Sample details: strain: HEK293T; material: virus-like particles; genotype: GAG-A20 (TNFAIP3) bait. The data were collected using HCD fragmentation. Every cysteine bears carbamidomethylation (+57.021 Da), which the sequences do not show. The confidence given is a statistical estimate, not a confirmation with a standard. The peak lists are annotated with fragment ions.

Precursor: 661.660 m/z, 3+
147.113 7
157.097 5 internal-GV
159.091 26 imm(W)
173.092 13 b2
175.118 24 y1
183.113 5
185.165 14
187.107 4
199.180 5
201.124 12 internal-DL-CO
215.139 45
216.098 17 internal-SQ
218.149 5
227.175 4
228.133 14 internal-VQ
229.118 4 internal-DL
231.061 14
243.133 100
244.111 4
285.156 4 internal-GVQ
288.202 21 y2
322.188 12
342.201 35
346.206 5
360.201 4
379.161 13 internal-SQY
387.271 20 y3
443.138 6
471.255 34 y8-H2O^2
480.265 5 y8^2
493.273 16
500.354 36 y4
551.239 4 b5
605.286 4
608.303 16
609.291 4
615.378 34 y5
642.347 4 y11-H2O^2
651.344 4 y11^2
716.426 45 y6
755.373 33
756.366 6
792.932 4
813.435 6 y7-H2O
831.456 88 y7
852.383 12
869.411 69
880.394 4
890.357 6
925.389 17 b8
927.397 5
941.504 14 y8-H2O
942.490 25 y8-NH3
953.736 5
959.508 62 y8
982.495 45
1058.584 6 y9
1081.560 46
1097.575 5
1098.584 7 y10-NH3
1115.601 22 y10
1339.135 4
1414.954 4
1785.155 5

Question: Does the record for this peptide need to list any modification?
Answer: No.

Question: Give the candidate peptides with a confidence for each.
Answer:
1. ATSQYMWGVQDTDLVLR, 0.99

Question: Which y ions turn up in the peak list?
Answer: y1, y2, y3, y4, y5, y6, y7, y8, y9, y10 and y11.

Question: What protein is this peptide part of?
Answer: Tumor necrosis factor alpha-induced protein 3 (TNFAIP3, P21580), residues 107 to 123.